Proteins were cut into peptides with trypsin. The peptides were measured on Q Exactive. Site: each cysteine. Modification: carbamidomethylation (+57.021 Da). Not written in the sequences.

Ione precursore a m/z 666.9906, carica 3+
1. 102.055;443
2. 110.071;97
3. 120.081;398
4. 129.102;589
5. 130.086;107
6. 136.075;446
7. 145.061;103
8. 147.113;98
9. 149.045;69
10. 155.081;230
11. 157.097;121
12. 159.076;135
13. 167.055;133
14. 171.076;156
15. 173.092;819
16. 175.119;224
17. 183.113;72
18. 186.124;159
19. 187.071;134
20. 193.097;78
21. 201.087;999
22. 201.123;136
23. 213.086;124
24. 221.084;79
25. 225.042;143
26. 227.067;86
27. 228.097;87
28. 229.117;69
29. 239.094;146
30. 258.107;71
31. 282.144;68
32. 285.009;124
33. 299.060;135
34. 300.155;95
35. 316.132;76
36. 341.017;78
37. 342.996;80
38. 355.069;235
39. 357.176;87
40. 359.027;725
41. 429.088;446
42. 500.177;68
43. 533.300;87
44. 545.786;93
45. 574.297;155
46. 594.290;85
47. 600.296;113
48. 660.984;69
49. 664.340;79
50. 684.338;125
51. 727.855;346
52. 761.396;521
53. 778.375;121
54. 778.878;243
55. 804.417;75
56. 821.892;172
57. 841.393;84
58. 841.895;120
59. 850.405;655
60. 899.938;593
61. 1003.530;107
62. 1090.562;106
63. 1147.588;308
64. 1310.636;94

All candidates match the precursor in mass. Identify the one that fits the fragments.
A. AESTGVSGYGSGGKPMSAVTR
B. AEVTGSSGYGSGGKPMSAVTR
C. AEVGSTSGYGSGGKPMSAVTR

Option C: AEVGSTSGYGSGGKPMSAVTR. Count the b and y ions that match: 14 for A, 16 for B and 19 for C.

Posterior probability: 0.99
Explained peaks: b2 = 201.087, a2 = 173.092, y18++ = 850.405, y19++ = 899.938, internal VG-CO = 129.102, y7 = 761.396, immonium Y = 136.075, immonium E = 102.055, y15++ = 727.855, y12 = 1147.588, y1 = 175.119, y17++ = 821.892, internal GK = 186.124, y12++ = 574.297, internal VT = 201.123, internal SA = 159.076, y14++ = 684.338, y16++ = 778.375, internal VG = 157.097, y18-NH3++ = 841.895, y19+++ = 600.296, y10 = 1003.530, y11 = 1090.562, internal GS = 145.061, b3 = 300.155, y13 = 1310.636, y11++ = 545.786, b4 = 357.176, y5 = 533.300, y18-H2O++ = 841.393, y6 = 664.340, internal PMS = 316.132, internal VT-H2O = 183.113, precursor-H2O+++ = 660.984, internal EV = 229.117, b3-H2O = 282.144